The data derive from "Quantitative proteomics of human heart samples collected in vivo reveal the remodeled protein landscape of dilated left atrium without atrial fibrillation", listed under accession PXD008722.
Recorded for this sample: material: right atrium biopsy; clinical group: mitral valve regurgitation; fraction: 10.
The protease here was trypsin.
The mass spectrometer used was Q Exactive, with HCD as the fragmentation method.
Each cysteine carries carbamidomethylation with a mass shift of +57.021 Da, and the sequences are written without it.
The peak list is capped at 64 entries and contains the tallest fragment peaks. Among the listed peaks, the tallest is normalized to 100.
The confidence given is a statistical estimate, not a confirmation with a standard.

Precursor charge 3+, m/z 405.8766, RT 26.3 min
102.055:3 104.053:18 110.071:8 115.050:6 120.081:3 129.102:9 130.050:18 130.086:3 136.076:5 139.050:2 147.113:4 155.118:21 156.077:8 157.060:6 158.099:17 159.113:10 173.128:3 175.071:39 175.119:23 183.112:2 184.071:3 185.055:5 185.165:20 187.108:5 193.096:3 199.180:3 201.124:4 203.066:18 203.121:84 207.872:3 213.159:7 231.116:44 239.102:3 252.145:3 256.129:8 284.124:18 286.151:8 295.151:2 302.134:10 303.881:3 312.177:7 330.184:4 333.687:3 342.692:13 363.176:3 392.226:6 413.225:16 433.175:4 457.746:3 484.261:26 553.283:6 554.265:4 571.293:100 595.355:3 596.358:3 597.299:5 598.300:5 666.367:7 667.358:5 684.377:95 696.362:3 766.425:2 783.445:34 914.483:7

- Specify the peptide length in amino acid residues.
  Residue count: 11.

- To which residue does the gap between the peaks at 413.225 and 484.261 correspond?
  The gap equals 71.036 and corresponds to alanine (A), which has a residue mass of 71.037.

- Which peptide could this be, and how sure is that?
  DSVMVLSATHR (99%)

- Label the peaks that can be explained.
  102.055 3 ?
104.053 18 immonium M
110.071 8 immonium H
115.050 6 ?
120.081 3 ?
129.102 9 ?
130.050 18 ?
130.086 3 ?
136.076 5 ?
139.050 2 ?
147.113 4 ?
155.118 21 ?
156.077 8 ?
157.060 6 ?
158.099 17 ?
159.113 10 internal SV-CO
173.128 3 internal LS-CO
175.071 39 a2
175.119 23 y1
183.112 2 internal LS-H2O
184.071 3 ?
185.055 5 b2-H2O
185.165 20 internal VL-CO
187.108 5 internal SV
193.096 3 ?
199.180 3 ?
201.124 4 internal LS
203.066 18 b2
203.121 84 internal VM-CO
207.872 3 ?
213.159 7 internal VL
231.116 44 internal VM
239.102 3 ?
252.145 3 ?
256.129 8 ?
284.124 18 b3-H2O
286.151 8 y5++
295.151 2 y2-NH3
302.134 10 b3
303.881 3 ?
312.177 7 y2
330.184 4 internal VMV
333.687 3 y6-H2O++
342.692 13 y6++
363.176 3 ?
392.226 6 y7++
413.225 16 y3
433.175 4 b4
457.746 3 y8++
484.261 26 y4
553.283 6 y5-H2O
554.265 4 y5-NH3
571.293 100 y5
595.355 3 ?
596.358 3 ?
597.299 5 ?
598.300 5 ?
666.367 7 y6-H2O
667.358 5 ?
684.377 95 y6
696.362 3 ?
766.425 2 y7-NH3
783.445 34 y7
914.483 7 y8

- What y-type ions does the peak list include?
  y1, y2, y3, y4, y5, y6, y7 and y8.

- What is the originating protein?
  5'-AMP-activated protein kinase subunit beta-2 (PRKAB2, O43741), residues 248 to 258.

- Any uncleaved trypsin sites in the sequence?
  No site was missed.

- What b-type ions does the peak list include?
  b2, b3 and b4.